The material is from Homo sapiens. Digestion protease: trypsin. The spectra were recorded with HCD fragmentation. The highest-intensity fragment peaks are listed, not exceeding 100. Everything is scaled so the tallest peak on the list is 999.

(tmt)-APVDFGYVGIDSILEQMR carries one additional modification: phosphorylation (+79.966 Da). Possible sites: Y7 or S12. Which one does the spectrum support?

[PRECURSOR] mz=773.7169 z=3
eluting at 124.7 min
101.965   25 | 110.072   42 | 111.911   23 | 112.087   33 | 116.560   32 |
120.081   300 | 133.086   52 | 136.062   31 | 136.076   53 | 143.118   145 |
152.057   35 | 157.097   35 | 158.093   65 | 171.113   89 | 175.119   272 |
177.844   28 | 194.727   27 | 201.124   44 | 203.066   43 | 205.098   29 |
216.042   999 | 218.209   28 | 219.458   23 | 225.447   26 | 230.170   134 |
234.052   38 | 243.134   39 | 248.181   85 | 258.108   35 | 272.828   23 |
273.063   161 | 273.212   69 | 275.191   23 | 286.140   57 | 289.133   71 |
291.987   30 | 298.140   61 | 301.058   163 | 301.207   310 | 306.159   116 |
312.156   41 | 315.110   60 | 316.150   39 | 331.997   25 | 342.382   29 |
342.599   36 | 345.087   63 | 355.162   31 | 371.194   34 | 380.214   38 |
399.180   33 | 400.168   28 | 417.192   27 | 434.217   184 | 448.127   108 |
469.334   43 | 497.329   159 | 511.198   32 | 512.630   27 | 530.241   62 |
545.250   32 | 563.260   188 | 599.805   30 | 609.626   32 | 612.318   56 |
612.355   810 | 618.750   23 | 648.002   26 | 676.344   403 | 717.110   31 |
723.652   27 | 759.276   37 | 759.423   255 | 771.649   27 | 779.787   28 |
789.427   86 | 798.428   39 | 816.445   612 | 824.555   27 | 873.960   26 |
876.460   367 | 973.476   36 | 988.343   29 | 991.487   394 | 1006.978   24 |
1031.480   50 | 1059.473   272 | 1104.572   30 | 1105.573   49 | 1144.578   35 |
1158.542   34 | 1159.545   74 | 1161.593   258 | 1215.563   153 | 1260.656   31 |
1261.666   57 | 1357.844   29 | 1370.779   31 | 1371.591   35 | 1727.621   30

Modified at Y7: (tmt)-APVDFGY(ph)VGIDSILEQMR. Judged by y7 at 876.460, y8 at 991.487 and b7 at 1059.473, the fit is to Y7 and not to S12.

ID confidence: very high, 99%
Matched peaks: y1 175.12, y2 306.16, y3 434.22, y4 563.26, y5 676.34, y6 789.43, y7 876.46, y8 991.49, y9 1104.57, y10 1161.59, y11 1260.66, b1 301.21, b3 497.33, b4 612.36, b5 759.42, b6 816.45, b7 1059.47, b8 1158.54, b9 1215.56, y1-NH3 158.09, y2-NH3 289.13, y3-NH3 417.19, y4-H2O 545.25, y8-H2O 973.48, b6-H2O 798.43, a1 273.21, a3 469.33, a7 1031.48, int. GI-CO 143.12, int. VG 157.10, int. GI 171.11, int. SI 201.12, int. DS 203.07, int. FG 205.10, int. LE 243.13, int. EQ 258.11, int. GY(ph)-CO 273.06, int. GID 286.14, int. IDS-H2O 298.14, int. GY(ph) 301.06, int. PVD 312.16, int. IDS 316.15, int. LEQ 371.19, int. FGY(ph) 448.13, int. PVDFGY(ph) 759.28, imm. R-NH3 112.09, imm. F 120.08, imm. Y 136.08, imm. Y(ph) 216.04, intact tag 230.17